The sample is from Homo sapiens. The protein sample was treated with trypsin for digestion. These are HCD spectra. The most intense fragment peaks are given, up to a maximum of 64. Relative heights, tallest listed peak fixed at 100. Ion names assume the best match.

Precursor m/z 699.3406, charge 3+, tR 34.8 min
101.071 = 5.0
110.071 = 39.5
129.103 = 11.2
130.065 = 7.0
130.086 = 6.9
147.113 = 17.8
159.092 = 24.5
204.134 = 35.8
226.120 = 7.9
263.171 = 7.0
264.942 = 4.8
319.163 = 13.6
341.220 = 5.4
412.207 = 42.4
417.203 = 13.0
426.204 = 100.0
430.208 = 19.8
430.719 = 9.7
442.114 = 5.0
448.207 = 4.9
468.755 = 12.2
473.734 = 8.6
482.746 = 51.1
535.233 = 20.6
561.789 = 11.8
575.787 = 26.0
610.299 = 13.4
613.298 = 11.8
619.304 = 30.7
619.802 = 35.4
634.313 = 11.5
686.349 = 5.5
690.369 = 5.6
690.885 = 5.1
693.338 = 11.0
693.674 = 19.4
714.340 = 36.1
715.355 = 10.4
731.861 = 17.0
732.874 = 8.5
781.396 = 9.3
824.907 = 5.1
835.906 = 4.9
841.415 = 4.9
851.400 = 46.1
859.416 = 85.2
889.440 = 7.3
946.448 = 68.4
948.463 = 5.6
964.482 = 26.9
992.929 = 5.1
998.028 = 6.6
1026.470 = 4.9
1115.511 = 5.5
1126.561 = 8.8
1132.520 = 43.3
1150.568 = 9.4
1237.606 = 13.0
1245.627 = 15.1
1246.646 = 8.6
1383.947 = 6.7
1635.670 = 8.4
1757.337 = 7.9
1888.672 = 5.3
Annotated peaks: 147.113 y1 | 204.134 y2 | 319.163 y3 | 448.207 y4 | 535.233 y5 | 634.313 y6 | 859.416 y8 | 430.208 y8^2 | 946.448 y9 | 473.734 y9^2 | 1132.520 y10 | 1245.627 y11 | 613.298 b5 | 714.340 b6 | 851.400 b7 | 426.204 b7^2 | 964.482 b8 | 482.746 b8^2 | 1150.568 b9 | 575.787 b9^2 | 1237.606 b10 | 619.304 b10^2 | 731.861 b12^2 | 781.396 b13^2 | 824.907 b14^2 | 889.440 b15^2 | 129.103 y1-H2O | 130.086 y1-NH3 | 841.415 y8-H2O | 1115.511 y10-NH3 | 417.203 b7-H2O^2 | 610.299 b10-H2O^2 | 686.349 a6 | 693.338 precursor-H2O^3 | 693.674 precursor-NH3^3 | 226.120 int(PQ) | 101.071 imm(Q) | 110.071 imm(H) | 159.092 imm(W) | 619.802 b10^2 M+1
First choice: (+42.01)-IDRGETHLWSPQVSEDGK
Est. probability: 0.99
Alternatives: n/a
Modifications: acetylation on the N-terminus | Calculated monoisotopic mass: 2094.9970 Da | Precursor mass error: +1.4 ppm | From protein: PDZ and LIM domain protein 3 (PDLIM3, Q53GG5) | Position in protein: 80-97 | Species: Homo sapiens | Observed mass: 2095.000 Da